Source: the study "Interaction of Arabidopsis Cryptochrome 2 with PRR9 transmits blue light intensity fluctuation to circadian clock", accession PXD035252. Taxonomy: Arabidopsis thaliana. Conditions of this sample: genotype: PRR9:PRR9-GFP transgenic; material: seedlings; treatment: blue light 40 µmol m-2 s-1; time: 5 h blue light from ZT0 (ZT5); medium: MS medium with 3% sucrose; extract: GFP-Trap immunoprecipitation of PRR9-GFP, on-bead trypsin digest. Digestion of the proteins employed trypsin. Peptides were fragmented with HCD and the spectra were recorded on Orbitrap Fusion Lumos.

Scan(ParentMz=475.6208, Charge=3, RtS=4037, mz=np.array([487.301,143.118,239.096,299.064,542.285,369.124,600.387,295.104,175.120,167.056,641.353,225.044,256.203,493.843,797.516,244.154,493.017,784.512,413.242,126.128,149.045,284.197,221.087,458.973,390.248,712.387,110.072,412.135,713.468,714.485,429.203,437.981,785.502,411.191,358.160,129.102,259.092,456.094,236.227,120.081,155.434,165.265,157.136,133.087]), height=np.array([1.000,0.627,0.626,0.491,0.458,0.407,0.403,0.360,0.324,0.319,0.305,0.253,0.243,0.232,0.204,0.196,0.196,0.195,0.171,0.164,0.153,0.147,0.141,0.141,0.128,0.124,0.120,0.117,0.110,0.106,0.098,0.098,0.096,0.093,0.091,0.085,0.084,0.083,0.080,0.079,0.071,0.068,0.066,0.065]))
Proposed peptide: (cam)-ILEEVAIIPSKR
Chance of being right: 75%
Also possible: another sequence or form 25%
Precursor neutral mass: 1423.841 Da
Explained peaks:
a1	143.118
y1	175.120
y4++	244.154
a2	256.203
EE internal	259.092
b2	284.197
EEV internal	358.160
y3	390.248
b3	413.242
EEVA internal	429.203
y4	487.301
b4	542.285
y5	600.387
b5	641.353
b6	712.387
y6	713.468
y7	784.512